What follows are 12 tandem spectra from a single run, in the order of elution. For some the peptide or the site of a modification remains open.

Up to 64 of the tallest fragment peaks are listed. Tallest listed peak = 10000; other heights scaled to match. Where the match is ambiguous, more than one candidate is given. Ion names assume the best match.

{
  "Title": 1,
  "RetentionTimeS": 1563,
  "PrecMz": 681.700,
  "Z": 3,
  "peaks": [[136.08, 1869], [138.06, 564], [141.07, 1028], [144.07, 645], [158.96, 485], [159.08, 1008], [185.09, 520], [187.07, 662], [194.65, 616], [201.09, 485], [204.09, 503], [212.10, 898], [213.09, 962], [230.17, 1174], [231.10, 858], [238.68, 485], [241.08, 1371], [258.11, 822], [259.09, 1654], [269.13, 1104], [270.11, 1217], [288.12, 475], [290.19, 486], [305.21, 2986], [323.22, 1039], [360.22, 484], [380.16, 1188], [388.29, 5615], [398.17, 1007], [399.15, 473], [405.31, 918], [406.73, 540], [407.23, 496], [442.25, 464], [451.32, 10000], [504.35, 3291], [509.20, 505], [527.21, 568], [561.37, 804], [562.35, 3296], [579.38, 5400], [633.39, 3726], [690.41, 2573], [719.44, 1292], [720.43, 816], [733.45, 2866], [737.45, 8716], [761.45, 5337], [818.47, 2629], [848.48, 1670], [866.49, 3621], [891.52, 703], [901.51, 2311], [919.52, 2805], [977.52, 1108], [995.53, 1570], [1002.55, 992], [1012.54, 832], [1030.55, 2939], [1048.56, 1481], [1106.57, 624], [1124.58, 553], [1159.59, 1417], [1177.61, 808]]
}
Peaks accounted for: y1 at 451.32; y2 at 579.38; y2^2 at 290.19; y4 at 737.45; y5 at 866.49; y6 at 995.53; y7 at 1124.58; b2 at 504.35; b3 at 633.39; b4 at 690.41; b5 at 761.45; b6 at 818.47; b7 at 919.52; b8 at 1048.56; b9 at 1177.61; y2-H2O at 561.37; y2-NH3 at 562.35; y4-H2O at 719.44; y4-NH3 at 720.43; y4-H2O^2 at 360.22; y5-H2O at 848.48; y6-H2O at 977.52; y7-H2O at 1106.57; b7-H2O at 901.51; b8-H2O at 1030.55; b9-H2O at 1159.59; a1 at 405.31; a5 at 733.45; a7 at 891.52; int(GT-H2O) at 141.07; int(GT) at 159.08; int(EG) at 187.07; int(AE) at 201.09; int(TE-H2O) at 213.09; int(TE) at 231.10; int(EE-H2O) at 241.08; int(AEG) at 258.11; int(EE) at 259.09; int(GTE-H2O) at 270.11; int(GTE) at 288.12; whole tag at 305.21
Ranked matches:
* K[TMTpro]AEGAGTEEEGTQK[TMTpro]: 98%

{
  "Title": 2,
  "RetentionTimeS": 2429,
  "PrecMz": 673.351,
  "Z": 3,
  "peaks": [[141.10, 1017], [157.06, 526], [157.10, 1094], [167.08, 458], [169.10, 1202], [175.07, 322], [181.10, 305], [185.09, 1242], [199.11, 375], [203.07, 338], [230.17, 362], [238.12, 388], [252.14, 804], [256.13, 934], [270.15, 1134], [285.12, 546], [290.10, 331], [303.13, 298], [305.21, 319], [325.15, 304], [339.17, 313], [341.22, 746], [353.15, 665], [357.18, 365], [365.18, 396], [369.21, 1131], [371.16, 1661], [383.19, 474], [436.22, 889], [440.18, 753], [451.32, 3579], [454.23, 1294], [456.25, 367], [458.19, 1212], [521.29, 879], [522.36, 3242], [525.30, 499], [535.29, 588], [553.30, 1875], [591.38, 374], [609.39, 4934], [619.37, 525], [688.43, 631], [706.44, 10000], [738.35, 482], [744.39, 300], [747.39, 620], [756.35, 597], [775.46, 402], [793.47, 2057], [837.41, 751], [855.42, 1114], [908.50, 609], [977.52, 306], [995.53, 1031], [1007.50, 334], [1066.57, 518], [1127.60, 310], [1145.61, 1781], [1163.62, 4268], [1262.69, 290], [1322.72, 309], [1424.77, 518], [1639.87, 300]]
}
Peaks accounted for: y1 at 451.32; y2 at 522.36; y3 at 609.39; y4 at 706.44; y5 at 793.47; y6 at 908.50; y7 at 995.53; y8 at 1066.57; y9 at 1163.62; y10 at 1262.69; b2 at 175.07; b3 at 303.13; b8 at 756.35; b9 at 855.42; y3-H2O at 591.38; y4-H2O at 688.43; y5-H2O at 775.46; y7-H2O at 977.52; y9-H2O at 1145.61; b2-H2O at 157.06; b3-H2O at 285.12; b8-H2O at 738.35; b9-H2O at 837.41; int(PA-CO) at 141.10; int(PS-CO) at 157.10; int(PS-H2O) at 167.08; int(PA) at 169.10; int(PT-H2O) at 181.10; int(PS) at 185.09; int(PT) at 199.11; int(SD) at 203.07; int(PAS-H2O) at 238.12; int(PTA-H2O) at 252.14; int(PAS) at 256.13; int(PTA) at 270.15; int(SDS) at 290.10; int(SPTA) at 357.18; int(PTAV) at 369.21; int(PASD) at 371.16; int(PSPT) at 383.19; int(PSPTA) at 454.23; int(PASDS) at 458.19; int(PSPTAV) at 553.30; whole tag at 305.21
Ranked matches:
* SSQPSPTAVPASDSPSAK[TMTpro]: 99%

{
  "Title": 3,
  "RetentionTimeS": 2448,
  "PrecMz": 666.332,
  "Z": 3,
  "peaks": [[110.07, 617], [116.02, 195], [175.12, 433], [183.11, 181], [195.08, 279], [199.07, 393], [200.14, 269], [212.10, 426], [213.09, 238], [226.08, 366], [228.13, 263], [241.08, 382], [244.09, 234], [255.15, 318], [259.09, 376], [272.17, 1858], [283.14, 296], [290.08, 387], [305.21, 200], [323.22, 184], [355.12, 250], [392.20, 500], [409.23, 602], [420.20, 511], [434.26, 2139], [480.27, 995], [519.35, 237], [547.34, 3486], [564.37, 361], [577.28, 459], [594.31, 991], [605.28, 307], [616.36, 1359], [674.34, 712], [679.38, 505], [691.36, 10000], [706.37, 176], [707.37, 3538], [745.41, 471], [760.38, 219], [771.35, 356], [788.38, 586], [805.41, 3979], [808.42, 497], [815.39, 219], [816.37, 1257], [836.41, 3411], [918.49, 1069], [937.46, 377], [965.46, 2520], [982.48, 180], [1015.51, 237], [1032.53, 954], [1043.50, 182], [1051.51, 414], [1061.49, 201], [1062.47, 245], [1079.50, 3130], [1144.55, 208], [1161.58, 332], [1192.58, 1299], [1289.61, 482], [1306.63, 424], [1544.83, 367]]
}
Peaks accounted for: y1 at 175.12; y2 at 272.17; y3 at 409.23; y4 at 480.27; y5 at 594.31; y6 at 691.36; y7 at 805.41; y8 at 918.49; y9 at 1032.53; y10 at 1161.58; b1 at 434.26; b2 at 547.34; b3 at 707.37; b4 at 836.41; b5 at 965.46; b6 at 1079.50; b7 at 1192.58; b8 at 1306.63; y2-NH3 at 255.15; y3-NH3 at 392.20; y5-NH3 at 577.28; y6-NH3 at 674.34; y7-NH3 at 788.38; y9-NH3 at 1015.51; y10-NH3 at 1144.55; b6-H2O at 1061.49; b6-NH3 at 1062.47; b8-NH3 at 1289.61; a2 at 519.35; a3 at 679.38; a4 at 808.42; a5 at 937.46; a6 at 1051.51; int(NL-CO) at 200.14; int(NP) at 212.10; int(EN-H2O) at 226.08; int(NL) at 228.13; int(EE-H2O) at 241.08; int(EN) at 244.09; int(EE) at 259.09; int(PNA) at 283.14; int(C[Carbamidomethyl]E) at 290.08; int(PNAH) at 420.20; Imm-H at 110.07; whole tag at 305.21
Ranked matches:
* [TMTpro]-ELC[Carbamidomethyl]EENLNPNAHPR: 99%

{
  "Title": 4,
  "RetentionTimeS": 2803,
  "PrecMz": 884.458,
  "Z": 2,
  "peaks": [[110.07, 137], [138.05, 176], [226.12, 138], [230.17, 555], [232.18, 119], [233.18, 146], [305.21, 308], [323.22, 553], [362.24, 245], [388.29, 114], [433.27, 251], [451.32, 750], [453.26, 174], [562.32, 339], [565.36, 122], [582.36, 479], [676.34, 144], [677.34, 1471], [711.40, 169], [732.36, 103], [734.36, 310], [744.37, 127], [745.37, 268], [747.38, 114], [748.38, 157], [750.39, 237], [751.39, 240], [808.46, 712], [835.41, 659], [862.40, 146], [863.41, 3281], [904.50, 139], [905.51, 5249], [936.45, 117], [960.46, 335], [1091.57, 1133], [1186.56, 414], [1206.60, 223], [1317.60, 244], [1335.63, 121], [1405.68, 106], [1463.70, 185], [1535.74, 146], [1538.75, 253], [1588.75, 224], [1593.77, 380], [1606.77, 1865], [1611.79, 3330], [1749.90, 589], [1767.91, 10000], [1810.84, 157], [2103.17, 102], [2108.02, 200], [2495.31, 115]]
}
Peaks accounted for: y1 at 451.32; y2 at 582.36; y3 at 711.40; y4 at 808.46; y5 at 905.51; y5^2 at 453.26; y7 at 1091.57; y8 at 1206.60; y9 at 1335.63; b1 at 362.24; b2 at 433.27; b3 at 562.32; b4 at 677.34; b5 at 734.36; b6 at 863.41; b7 at 960.46; b9 at 1186.56; b10 at 1317.60; a6 at 835.41; parent at 1767.91; whole tag at 305.21
Ranked matches:
* [TMTpro]-GAEN[Deamidated]GEPPEMK[TMTpro]: 99%

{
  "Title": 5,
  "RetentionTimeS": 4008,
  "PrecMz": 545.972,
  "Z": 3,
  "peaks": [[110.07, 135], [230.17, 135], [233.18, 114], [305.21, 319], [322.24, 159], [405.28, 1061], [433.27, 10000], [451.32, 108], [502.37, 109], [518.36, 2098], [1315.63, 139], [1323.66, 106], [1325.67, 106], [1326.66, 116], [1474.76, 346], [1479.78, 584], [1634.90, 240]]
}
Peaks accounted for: y1 at 451.32; whole tag at 305.21
Ranked matches:
* [TMTpro]-NIMALSDGGK[TMTpro], carrying a sodium ion in place of a proton (+21.982 Da) at an undetermined site: 40%

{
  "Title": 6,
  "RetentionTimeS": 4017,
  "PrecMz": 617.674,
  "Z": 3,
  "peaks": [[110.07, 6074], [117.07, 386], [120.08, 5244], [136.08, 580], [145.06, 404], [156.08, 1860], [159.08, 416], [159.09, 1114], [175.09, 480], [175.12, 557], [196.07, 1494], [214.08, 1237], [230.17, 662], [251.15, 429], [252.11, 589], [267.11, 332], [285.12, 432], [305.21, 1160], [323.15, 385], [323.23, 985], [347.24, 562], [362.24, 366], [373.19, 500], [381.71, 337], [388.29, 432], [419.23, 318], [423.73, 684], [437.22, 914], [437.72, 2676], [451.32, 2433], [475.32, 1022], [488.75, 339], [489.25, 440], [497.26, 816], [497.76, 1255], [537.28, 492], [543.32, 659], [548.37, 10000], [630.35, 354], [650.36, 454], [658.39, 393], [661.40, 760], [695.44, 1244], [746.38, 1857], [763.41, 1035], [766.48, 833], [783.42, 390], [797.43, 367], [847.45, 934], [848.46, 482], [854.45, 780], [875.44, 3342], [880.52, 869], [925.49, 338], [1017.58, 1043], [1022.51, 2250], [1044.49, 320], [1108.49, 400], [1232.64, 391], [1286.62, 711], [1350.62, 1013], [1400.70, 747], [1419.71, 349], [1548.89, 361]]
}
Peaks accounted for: y1 at 451.32; y2 at 548.37; y3 at 695.44; y4 at 766.48; y5 at 880.52; y6 at 1017.58; y11 at 1548.89; b2 at 145.06; b14 at 1400.70; b3-H2O at 214.08; b4-H2O at 285.12; b13-NH3 at 1286.62; a2 at 117.07; int(SA) at 159.08; int(HN) at 252.11; int(HNA) at 323.15; Imm-H at 110.07; Imm-F at 120.08; whole tag at 305.21
Ranked matches:
* GSSAGFLTLHNAFPK[TMTpro]: 99%

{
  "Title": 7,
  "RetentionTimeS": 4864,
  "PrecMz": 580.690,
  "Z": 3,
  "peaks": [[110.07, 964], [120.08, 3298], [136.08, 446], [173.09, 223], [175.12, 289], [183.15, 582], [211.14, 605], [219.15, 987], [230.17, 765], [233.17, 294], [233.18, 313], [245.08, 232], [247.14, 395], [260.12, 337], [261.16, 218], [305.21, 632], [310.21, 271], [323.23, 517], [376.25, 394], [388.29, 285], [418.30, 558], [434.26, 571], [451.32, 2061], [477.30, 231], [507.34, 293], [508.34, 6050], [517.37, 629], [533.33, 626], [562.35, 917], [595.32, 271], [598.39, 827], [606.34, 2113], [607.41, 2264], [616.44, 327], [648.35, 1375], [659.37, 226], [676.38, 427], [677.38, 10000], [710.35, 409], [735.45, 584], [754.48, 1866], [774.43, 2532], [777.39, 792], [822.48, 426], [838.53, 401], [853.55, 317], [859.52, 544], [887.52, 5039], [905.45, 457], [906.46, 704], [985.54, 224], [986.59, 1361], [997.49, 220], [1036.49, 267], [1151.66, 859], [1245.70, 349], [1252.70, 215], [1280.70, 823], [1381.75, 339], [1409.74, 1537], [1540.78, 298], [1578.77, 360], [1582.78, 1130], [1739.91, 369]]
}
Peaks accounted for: y1 at 451.32; y2 at 508.34; y3 at 607.41; y4 at 754.48; y5 at 853.55; b1 at 376.25; b2 at 477.30; b3 at 606.34; b4 at 677.38; b5 at 774.43; b6 at 887.52; b7 at 986.59; b4-H2O at 659.37; a6 at 859.52; int(PL-CO) at 183.15; int(PL) at 211.14; int(VF-CO) at 219.15; int(VF) at 247.14; int(PLV) at 310.21; Imm-F at 120.08; whole tag at 305.21
Ranked matches:
* [TMTpro]-ATEAPLVFVGK[TMTpro]: 99%

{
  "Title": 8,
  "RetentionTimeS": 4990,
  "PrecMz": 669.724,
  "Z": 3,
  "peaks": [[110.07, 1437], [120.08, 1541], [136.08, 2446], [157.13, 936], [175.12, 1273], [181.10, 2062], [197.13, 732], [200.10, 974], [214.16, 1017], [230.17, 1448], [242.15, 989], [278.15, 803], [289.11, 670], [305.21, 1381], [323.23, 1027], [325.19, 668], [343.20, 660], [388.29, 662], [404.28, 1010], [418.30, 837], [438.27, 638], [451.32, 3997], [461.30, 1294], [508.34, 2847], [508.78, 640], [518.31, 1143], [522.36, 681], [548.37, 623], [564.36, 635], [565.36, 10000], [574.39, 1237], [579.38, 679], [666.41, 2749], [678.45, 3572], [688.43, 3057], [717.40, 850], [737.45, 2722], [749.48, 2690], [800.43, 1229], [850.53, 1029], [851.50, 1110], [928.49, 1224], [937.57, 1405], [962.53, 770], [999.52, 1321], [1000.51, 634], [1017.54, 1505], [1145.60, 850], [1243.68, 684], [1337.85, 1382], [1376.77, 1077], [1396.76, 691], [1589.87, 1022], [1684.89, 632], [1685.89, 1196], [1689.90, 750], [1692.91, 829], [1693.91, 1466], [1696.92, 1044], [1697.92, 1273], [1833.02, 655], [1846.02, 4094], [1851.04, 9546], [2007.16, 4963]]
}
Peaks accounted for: y1 at 451.32; y2 at 508.34; y3 at 565.36; y4 at 678.45; y5 at 749.48; b2 at 242.15; b3 at 343.20; b6 at 717.40; b9 at 1017.54; b10 at 1145.60; b3-H2O at 325.19; b4-H2O at 438.27; b7-H2O at 800.43; b8-H2O at 928.49; b9-H2O at 999.52; b9-NH3 at 1000.51; a2 at 214.16; parent at 2007.16; Imm-F at 120.08; whole tag at 305.21
Ranked matches:
* QLTIFNTQAQIAIGGK[TMTpro]: 99%

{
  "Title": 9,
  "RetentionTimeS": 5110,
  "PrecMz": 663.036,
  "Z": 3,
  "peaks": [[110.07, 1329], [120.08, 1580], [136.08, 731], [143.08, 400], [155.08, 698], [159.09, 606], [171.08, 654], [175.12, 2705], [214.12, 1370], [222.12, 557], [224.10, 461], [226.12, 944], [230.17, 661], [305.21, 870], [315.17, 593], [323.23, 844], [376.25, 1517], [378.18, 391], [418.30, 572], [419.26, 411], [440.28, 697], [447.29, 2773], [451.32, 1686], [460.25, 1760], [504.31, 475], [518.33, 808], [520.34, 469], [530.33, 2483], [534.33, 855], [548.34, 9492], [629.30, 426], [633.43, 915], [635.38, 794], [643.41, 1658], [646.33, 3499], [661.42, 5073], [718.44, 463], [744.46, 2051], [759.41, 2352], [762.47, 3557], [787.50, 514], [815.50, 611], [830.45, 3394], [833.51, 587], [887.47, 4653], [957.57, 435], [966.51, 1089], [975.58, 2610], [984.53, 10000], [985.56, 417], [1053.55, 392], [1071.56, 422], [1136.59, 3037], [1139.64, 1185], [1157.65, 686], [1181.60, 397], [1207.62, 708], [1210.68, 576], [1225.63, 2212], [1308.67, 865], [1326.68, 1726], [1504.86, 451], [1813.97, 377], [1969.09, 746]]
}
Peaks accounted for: y1 at 175.12; y4 at 460.25; y5 at 646.33; y6 at 759.41; y7 at 830.45; y8 at 887.47; y9 at 984.53; y10 at 1071.56; y12 at 1225.63; y13 at 1326.68; b1 at 376.25; b2 at 447.29; b3 at 548.34; b4 at 661.42; b5 at 762.47; b6 at 833.51; b10 at 1157.65; y5-NH3 at 629.30; y9-H2O at 966.51; y10-H2O at 1053.55; y11-H2O at 1136.59; y12-H2O at 1207.62; y13-H2O at 1308.67; b3-H2O at 530.33; b4-H2O at 643.41; b5-H2O at 744.46; b6-H2O at 815.50; b8-H2O at 985.56; b10-H2O at 1139.64; b11-H2O at 1210.68; a3 at 520.34; a4 at 633.43; int(T[Dehydrated]S-CO) at 143.08; int(AT[Dehydrated]) at 155.08; int(T[Dehydrated]S) at 171.08; int(PGA) at 226.12; Imm-W at 159.09; whole tag at 305.21
Ranked matches:
* [TMTpro]-AATITAT[Dehydrated]SPGALWGLDR: 90%

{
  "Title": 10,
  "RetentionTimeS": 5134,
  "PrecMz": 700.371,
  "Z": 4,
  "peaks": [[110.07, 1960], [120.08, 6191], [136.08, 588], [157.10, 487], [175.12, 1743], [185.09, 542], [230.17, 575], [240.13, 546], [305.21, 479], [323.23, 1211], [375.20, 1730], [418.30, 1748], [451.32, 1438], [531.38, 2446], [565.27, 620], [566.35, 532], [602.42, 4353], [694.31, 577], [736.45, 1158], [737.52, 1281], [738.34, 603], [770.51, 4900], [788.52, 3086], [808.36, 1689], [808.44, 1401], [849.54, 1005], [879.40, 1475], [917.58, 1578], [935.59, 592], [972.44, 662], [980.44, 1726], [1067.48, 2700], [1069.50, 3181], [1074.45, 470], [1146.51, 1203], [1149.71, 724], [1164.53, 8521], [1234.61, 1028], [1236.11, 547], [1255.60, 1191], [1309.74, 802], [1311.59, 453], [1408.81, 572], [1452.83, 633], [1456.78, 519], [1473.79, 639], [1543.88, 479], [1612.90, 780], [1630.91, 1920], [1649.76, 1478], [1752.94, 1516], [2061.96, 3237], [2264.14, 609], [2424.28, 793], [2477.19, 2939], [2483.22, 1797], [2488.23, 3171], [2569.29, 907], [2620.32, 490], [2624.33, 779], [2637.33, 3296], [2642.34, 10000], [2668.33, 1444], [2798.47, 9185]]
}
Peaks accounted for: no ion series assigned
Ranked matches: not identified

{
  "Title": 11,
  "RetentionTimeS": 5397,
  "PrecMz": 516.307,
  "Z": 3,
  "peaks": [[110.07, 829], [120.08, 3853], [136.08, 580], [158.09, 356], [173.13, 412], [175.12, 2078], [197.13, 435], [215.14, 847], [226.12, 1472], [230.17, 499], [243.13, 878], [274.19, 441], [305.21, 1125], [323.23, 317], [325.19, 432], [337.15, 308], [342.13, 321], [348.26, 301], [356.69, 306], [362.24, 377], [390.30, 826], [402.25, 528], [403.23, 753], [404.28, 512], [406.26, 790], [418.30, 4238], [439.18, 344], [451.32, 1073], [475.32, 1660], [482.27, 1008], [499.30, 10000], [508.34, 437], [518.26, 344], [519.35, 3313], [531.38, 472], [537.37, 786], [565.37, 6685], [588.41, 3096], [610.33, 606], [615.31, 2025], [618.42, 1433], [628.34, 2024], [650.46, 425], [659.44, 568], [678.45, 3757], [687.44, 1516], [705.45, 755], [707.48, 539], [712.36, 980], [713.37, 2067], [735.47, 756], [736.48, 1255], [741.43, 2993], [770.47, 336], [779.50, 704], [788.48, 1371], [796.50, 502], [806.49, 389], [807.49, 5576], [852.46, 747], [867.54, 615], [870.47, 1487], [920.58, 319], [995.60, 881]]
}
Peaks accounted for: y1 at 175.12; y3 at 403.23; y4 at 518.26; y5 at 615.31; y6 at 712.36; y6^2 at 356.69; b1 at 362.24; b2 at 475.32; b3 at 588.41; b4 at 735.47; y1-NH3 at 158.09; a4 at 707.48; Imm-F at 120.08; whole tag at 305.21; y6 isotope at 713.37; b4 isotope at 736.48
Ranked matches:
* [TMTpro]-GLLFVPPDIDR as its M+1 isotope: 99%

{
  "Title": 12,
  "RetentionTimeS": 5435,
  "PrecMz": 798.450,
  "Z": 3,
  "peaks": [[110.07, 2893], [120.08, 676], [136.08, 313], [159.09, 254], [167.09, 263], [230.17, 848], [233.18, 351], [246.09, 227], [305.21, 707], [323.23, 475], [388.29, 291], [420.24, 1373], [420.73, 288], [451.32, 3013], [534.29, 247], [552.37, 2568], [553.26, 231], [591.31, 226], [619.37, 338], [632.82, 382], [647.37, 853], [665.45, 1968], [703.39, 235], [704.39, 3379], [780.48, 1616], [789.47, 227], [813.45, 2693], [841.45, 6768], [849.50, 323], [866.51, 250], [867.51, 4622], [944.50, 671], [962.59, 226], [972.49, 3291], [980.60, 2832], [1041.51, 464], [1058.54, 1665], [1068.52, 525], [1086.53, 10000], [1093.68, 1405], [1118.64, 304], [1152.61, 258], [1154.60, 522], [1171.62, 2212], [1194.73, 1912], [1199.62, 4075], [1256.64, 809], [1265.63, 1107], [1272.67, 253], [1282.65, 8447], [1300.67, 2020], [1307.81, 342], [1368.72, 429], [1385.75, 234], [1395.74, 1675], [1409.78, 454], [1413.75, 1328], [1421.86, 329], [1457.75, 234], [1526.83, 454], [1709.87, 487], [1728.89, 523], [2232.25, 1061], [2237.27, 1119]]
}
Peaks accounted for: y1 at 451.32; y2 at 552.37; y3 at 665.45; y4 at 780.48; y5 at 867.51; y6 at 980.60; y7 at 1093.68; y8 at 1194.73; y9 at 1307.81; y10 at 1421.86; b1 at 420.24; b3 at 534.29; b4 at 647.37; b5 at 704.39; b6 at 841.45; b7 at 972.49; b8 at 1086.53; b9 at 1199.62; b10 at 1300.67; b11 at 1413.75; b12 at 1526.83; b14 at 1728.89; y5-H2O at 849.50; y6-H2O at 962.59; b8-H2O at 1068.52; b9-H2O^2 at 591.31; b10-H2O at 1282.65; b11-H2O at 1395.74; a4 at 619.37; a6 at 813.45; a7 at 944.50; a8 at 1058.54; a9 at 1171.62; a10 at 1272.67; a11 at 1385.75; int(MN) at 246.09; Imm-H at 110.07; whole tag at 305.21
Ranked matches:
* [TMTpro]-N[Deamidated]GGLGHMNITLLSDLTK[TMTpro]: 99%

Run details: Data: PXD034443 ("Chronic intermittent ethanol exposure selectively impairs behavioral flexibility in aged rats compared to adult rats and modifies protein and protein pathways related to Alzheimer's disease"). The biological source of the sample is Rattus norvegicus. Conditions of this sample: material: hippocampus; time: young adult (8 weeks old at start); tmt mix: ethanol gavage and water gavage rats; fraction: 10. Enzyme used for proteolysis: trypsin. Acquired on Q Exactive HF.